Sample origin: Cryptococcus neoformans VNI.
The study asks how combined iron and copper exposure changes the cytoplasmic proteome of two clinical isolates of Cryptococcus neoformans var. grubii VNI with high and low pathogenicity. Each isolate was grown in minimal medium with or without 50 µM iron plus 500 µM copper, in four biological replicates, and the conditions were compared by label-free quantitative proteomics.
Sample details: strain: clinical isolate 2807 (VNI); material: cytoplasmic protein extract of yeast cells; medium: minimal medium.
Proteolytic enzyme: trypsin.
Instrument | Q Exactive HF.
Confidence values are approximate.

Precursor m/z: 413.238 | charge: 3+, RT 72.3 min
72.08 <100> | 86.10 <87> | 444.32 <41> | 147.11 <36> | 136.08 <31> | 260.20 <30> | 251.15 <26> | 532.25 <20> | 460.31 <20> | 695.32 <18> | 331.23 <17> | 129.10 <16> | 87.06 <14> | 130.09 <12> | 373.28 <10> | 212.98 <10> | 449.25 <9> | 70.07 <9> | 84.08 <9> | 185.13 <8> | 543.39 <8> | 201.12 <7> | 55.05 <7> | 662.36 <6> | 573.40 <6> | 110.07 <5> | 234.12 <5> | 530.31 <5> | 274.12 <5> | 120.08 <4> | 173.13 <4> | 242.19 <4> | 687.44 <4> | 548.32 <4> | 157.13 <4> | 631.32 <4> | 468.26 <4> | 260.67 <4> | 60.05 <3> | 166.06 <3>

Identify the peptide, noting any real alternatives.
M[+15.9949]RLDYVLALK
ID confidence: high

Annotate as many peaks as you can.
V immonium 72.08
L/I immonium 86.10
y4 444.32
y1 147.11
Y immonium 136.08
y2 260.20
b4 532.25
b5 695.32
y3 331.23
y1-H2O 129.10
y1-NH3 130.09
K-NH3 immonium 84.08
internal-LA 185.13
y5 543.39
y2-H2O 242.19
internal-LA-CO 157.13
b5-CH4SO 631.32
b4-CH4SO 468.26
Likely also present: LHPTVNLSILK (3+, m/z 412.25): b2 251.15, y3 373.28, b4 449.25, y4 460.31, b5 548.32, y5 573.40, b6 662.36, y6 687.44